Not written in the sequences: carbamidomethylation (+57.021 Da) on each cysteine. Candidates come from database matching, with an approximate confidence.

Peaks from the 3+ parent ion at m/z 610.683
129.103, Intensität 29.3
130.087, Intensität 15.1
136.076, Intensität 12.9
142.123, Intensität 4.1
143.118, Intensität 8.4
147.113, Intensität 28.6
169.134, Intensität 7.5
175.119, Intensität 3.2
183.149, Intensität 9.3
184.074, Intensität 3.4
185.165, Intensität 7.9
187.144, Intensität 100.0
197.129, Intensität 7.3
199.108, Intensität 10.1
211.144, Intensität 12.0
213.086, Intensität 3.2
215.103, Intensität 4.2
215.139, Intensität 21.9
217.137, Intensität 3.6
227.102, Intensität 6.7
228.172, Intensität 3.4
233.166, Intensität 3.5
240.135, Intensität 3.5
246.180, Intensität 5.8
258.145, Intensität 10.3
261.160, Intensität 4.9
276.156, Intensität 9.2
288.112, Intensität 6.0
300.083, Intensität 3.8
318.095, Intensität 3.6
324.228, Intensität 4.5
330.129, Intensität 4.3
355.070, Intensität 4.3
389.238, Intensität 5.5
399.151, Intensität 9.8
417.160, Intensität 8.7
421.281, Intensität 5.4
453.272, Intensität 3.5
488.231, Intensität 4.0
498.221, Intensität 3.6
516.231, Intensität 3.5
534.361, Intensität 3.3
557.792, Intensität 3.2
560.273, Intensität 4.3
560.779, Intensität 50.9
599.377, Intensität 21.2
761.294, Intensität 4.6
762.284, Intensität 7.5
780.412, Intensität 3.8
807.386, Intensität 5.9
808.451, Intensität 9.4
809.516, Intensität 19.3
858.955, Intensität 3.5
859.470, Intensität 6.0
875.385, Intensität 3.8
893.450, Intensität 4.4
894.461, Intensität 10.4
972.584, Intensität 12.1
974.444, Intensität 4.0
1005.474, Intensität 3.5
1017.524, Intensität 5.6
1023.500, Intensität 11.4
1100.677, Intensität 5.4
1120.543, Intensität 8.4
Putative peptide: TLVDDSVKYPLPLIEK, probability 0.99
PTMs: none; Theoretical neutral mass: 1829.0186 Da; Cleavages seen: 8 of 15; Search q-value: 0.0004; Measured neutral mass: 1829.027 Da; Stretches of unproven order: T1-L2, V3-V7, P10-L11, P12-L13
Annotated peaks: 129.10 -> y1-H2O, 130.09 -> y1-NH3, 136.08 -> imm(Y), 147.11 -> y1, 183.15 -> PL-CO internal, 187.14 -> a2, 197.13 -> b2-H2O, 211.14 -> PL internal, 215.10 -> VD internal, 215.14 -> b2, 228.17 -> VK internal, 258.15 -> y2-H2O, 276.16 -> y2, 300.08 -> DDS-H2O internal, 318.10 -> DDS internal, 324.23 -> LPL internal, 330.13 -> VDD internal, 389.24 -> y3, 417.16 -> VDDS internal, 421.28 -> PLPL internal, 453.27 -> PLIE internal, 599.38 -> y5, 808.45 -> y14 2+, 809.52 -> y7, 972.58 -> y8, 1100.68 -> y9

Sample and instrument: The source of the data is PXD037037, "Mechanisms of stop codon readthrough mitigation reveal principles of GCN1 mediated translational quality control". The study covers Caenorhabditis elegans and Homo sapiens. The digesting enzyme was trypsin. Fragment spectra were generated by HCD and measured on Q Exactive HF.